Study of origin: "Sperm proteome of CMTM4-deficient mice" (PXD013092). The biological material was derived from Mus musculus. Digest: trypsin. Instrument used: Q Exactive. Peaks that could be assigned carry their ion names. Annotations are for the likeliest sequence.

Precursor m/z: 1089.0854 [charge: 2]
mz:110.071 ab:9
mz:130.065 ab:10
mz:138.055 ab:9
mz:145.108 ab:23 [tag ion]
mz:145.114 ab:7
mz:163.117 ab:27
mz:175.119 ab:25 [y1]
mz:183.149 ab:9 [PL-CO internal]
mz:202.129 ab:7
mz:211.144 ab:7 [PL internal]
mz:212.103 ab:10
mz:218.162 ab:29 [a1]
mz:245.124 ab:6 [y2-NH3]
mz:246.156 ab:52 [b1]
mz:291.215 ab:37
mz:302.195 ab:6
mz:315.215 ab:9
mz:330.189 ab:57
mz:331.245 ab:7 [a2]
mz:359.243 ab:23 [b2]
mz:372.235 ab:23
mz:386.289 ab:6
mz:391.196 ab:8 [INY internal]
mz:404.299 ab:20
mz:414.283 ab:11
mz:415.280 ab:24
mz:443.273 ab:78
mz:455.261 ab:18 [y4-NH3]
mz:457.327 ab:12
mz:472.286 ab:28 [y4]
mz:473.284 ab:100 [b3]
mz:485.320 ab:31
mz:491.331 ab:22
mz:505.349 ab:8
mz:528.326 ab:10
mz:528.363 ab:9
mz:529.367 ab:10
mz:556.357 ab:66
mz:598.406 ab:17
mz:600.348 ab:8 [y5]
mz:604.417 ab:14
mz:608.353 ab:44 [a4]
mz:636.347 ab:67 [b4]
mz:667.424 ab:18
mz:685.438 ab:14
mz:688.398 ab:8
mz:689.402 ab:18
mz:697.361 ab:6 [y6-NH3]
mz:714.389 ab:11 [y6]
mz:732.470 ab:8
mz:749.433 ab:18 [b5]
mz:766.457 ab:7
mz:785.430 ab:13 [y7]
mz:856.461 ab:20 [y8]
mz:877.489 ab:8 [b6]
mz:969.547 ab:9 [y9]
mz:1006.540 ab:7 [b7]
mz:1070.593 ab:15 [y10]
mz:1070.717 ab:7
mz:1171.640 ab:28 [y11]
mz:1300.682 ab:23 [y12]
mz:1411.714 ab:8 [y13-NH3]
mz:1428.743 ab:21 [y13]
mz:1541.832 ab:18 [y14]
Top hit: [iTRAQ4plex]-TINYLQETTLAANQPLSR
Confidence: 0.99
Runners-up: n/a
Mods: an iTRAQ 4-plex tag on the N-terminus; Chemical formula: C92[13C]3H157N26[15N]O31; Error: -2.2 ppm; Explained intensity: 51%; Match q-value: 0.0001; From protein: Lysosomal alpha-mannosidase (Man2b1, O09159); Location: 948-965; Protein's organism: Mus musculus; Measured neutral mass: 2176.156 Da; Specificity: one end was not made by the enzyme; Residues whose order the peaks leave open: P15-S17